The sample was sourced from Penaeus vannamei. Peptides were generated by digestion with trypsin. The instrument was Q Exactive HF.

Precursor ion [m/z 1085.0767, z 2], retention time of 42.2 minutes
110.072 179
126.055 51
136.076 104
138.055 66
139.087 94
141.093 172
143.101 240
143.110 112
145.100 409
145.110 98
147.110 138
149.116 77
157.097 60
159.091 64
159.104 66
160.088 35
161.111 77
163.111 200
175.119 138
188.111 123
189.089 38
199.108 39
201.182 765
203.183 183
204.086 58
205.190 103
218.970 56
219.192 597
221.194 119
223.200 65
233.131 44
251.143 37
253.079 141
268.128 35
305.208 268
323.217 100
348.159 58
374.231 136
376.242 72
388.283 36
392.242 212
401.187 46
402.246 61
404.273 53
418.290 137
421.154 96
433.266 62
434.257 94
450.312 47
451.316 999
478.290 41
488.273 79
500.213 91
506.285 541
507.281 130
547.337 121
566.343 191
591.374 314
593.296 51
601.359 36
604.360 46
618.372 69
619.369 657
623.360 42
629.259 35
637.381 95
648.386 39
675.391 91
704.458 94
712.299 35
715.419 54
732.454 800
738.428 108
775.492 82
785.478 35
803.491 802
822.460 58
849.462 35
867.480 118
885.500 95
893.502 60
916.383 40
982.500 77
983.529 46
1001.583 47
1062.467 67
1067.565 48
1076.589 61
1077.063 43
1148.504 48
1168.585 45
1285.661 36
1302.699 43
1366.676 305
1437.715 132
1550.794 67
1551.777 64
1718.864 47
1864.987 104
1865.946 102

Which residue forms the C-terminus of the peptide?
Residue: lysine (K).

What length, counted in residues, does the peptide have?
14 residues long.

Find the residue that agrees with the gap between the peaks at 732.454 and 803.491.
A difference of 71.037 is observed; it matches alanine (A), residue mass 71.037.

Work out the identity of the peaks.
159.09 W immonium, 199.11 int(PT), 392.24 b1, 451.32 y1, 478.29 a2, 488.27 b2-H2O, 500.21 int(PTWD), 506.29 b2, 566.34 y2, 591.37 a3, 601.36 b3-H2O, 619.37 b3, 629.26 int(PTWDE), 637.38 y3, 704.46 a4, 715.42 b4-NH3, 732.45 b4, 738.43 y4, 775.49 a5, 785.48 b5-H2O, 803.49 b5, 849.46 y5-H2O, 867.48 y5, 982.50 y6, 1001.58 b7, 1168.59 y7, 1285.66 b9-NH3, 1302.70 b9, 1366.68 y9, 1437.72 y10, 1550.79 y11, 1718.86 b13

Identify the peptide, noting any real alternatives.
[iTRAQ8plex]-SNILAPTWDETADK[iTRAQ8plex]
ID confidence: 99%